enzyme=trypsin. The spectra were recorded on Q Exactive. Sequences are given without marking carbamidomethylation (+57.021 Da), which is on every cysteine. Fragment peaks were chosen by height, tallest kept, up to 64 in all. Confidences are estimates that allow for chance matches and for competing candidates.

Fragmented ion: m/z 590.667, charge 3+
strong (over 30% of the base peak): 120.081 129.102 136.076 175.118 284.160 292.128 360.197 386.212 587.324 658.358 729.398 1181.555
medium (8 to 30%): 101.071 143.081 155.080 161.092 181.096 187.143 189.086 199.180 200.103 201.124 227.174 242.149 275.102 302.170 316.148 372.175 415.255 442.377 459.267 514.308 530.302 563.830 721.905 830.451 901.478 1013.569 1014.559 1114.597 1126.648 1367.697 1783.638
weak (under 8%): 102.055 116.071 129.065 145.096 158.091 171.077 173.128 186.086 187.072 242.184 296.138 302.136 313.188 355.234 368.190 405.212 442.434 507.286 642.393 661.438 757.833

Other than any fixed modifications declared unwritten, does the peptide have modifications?
Negative.

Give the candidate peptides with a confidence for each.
{"STLLLQAAAATAAGAVGQR": 0.99}

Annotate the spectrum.
y1 175.118; y3 360.197; y4 459.267; y5 530.302; y6 587.324; y7 658.358; y8 729.398; y9 830.451; y10 901.478; y13 1114.597; b2 189.086; b3 302.170; b4 415.255; y1-17 158.091; b2-18 171.077; b3-18 284.160; a2 161.092; int AG 129.065; int AA 143.081; int GQ 186.086; int LL-28 199.180; int QA 200.103; int LL 227.174; int LQ 242.149; int LQA 313.188; int LLQ 355.234; Imm-Q 101.071
Another precursor seems to contribute: YQLGEQTVSDIIEELKKPNR (4+, m/z 590.82): b2 292.128; y3 386.212; b3 405.212; y4 514.308; y8 1013.569; y9 1126.648